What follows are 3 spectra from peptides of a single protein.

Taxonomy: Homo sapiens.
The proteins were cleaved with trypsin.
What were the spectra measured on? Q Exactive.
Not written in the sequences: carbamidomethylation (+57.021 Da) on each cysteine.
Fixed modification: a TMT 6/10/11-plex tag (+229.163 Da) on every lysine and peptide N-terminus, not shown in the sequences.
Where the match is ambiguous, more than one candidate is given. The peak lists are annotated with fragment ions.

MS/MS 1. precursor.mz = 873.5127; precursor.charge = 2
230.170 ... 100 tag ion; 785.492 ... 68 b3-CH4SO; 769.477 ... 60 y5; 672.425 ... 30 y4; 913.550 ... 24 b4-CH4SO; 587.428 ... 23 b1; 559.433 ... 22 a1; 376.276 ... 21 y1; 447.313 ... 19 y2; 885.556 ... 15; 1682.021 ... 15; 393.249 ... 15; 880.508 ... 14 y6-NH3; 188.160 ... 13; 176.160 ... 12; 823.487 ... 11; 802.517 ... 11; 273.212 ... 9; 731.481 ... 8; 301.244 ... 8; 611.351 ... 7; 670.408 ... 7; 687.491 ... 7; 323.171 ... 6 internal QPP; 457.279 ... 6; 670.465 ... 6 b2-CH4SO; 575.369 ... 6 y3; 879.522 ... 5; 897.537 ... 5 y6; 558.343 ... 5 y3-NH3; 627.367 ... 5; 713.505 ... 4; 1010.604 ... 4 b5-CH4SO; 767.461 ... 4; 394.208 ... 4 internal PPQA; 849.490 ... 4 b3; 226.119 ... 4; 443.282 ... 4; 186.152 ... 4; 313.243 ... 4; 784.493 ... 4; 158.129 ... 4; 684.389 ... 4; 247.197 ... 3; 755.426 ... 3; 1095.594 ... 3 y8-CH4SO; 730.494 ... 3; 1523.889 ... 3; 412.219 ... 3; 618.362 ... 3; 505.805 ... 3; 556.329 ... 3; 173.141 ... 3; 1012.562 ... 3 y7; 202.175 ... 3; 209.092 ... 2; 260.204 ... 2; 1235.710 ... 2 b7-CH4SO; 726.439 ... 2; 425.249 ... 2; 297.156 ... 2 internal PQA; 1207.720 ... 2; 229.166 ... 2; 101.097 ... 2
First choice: KM[Oxidation]DQPPQAK 99%

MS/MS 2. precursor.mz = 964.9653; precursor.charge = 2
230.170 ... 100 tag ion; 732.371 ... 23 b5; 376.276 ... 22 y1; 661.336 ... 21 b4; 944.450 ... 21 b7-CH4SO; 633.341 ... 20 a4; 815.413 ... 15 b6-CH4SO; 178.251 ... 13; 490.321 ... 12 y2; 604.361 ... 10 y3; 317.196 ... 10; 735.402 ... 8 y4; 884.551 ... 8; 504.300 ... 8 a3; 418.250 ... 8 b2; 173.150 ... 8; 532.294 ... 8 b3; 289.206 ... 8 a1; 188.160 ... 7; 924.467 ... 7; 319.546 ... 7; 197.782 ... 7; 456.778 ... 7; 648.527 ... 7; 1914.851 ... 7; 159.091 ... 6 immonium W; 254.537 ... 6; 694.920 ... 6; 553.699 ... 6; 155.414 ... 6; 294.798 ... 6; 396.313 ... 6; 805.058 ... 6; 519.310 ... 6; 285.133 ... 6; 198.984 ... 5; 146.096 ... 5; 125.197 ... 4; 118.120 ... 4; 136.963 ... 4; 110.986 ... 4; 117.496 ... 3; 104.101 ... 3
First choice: STNEAM[Oxidation]EWMNNK 95%

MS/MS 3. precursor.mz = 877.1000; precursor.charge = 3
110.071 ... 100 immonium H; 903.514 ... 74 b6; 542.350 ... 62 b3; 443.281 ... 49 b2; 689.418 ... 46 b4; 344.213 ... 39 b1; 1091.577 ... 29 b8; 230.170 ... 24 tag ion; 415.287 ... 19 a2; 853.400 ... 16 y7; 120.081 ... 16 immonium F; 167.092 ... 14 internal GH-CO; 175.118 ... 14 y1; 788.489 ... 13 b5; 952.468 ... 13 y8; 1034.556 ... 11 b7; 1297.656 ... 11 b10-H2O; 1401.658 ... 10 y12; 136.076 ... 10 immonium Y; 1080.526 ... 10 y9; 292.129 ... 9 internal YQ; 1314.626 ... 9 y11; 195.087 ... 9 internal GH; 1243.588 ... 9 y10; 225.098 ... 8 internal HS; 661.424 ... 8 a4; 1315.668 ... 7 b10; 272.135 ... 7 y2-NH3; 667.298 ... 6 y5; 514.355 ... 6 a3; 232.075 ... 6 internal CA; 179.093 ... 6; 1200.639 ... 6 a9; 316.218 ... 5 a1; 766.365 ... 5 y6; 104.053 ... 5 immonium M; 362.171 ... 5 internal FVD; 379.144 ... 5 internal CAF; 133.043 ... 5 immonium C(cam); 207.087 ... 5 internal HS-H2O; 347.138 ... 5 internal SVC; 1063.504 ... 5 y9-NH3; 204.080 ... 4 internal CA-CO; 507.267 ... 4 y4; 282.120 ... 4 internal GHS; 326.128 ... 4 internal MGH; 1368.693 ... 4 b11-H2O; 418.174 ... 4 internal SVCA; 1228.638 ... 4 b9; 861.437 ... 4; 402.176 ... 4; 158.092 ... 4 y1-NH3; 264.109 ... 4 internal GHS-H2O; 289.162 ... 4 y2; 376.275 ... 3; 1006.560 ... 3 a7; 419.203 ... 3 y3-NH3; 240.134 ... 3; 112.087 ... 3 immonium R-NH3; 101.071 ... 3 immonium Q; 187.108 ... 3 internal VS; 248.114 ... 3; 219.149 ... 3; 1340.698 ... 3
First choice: NVVFVDMGHSAYQVSVCAFNR 99%

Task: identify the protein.
Heat shock 70 kDa protein 4 (HSPA4, P34932).

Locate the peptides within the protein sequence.
NVVFVDMGHSAYQVSVCAFNR (197-217), KMDQPPQAK (560-568), STNEAMEWMNNK (737-748).

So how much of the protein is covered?
5% of the protein: 42 of 840 residues.